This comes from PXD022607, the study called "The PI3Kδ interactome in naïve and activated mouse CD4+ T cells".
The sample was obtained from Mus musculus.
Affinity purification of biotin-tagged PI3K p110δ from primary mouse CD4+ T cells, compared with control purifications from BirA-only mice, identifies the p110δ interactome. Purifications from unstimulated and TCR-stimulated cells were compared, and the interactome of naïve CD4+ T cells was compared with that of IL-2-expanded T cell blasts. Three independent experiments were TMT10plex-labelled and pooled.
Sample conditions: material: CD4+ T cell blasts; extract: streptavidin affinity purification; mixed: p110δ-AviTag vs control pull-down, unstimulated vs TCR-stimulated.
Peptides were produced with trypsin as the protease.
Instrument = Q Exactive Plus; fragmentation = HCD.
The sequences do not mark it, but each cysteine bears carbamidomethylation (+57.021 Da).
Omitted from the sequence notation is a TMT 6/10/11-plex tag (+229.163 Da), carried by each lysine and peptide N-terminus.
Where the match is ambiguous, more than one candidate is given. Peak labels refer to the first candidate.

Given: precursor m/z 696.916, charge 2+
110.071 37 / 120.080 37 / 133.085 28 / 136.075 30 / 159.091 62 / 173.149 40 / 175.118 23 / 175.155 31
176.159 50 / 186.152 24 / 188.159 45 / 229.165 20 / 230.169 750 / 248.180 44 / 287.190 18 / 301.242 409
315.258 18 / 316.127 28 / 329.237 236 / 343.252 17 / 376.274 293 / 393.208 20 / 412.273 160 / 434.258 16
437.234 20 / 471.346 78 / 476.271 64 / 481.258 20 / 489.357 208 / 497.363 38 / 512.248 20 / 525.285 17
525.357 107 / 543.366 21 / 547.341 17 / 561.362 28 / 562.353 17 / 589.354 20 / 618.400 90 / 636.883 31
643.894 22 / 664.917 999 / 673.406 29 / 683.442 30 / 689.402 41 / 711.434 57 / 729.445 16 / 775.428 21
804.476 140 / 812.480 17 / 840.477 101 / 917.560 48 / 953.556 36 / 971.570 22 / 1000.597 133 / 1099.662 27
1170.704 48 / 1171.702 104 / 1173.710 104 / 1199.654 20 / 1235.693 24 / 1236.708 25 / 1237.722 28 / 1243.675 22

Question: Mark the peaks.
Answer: 159.09 -> Imm-W, 230.17 -> intact tag, 301.24 -> a1, 329.24 -> b1, 376.27 -> y1, 412.27 -> b2-CH4SO, 471.35 -> y2-H2O, 476.27 -> b2, 489.36 -> y2, 525.36 -> b3-CH4SO, 561.36 -> a3, 589.35 -> b3, 618.40 -> y3, 664.92 -> parent-CH4SO++, 711.43 -> b4-CH4SO, 775.43 -> b4, 804.48 -> y4, 840.48 -> b5-CH4SO, 917.56 -> y5, 953.56 -> b6-CH4SO, 1000.60 -> y6-CH4SO

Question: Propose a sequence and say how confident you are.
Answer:
#1 VM[Oxidation]IWELK (0.99)

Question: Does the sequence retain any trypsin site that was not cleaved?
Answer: No, none.